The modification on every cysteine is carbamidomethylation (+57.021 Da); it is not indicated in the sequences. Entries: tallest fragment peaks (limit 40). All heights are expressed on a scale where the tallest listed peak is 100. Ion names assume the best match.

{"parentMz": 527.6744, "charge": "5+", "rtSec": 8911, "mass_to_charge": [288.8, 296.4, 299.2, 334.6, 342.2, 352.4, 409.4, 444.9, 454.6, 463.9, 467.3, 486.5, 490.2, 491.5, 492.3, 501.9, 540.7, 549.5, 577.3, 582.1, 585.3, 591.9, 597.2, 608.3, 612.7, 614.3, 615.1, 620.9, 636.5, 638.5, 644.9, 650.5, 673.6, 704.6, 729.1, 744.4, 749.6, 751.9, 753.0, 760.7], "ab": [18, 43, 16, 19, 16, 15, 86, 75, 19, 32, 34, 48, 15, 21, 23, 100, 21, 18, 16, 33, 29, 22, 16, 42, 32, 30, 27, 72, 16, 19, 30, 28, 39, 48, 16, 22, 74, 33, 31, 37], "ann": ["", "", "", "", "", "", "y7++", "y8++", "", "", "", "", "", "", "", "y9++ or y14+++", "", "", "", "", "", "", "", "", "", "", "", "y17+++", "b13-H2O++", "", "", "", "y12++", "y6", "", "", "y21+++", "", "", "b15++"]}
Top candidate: GMSISDLADKLSADDLNALIAHAHR
ID confidence: 99%
Runners-up: -
Modified residues: none
Formula: C111H184N34O38S
Calculated monoisotopic mass: 2633.3231 Da
Backbone bonds with an ion: 7 of 24
From protein: MICOS complex subunit MIC60 (IMMT, A0A3Q1LYI6)
Residues: 308-332
Protein's organism: Bos taurus
Measured neutral mass: 2633.336 Da

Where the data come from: Organism: Bos taurus. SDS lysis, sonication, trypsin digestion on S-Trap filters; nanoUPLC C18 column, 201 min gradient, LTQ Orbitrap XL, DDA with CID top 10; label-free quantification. Enzyme used for proteolysis: trypsin. Fragment ions were generated by CID. Low-resolution MS/MS; allow 0.5 m/z on fragment masses.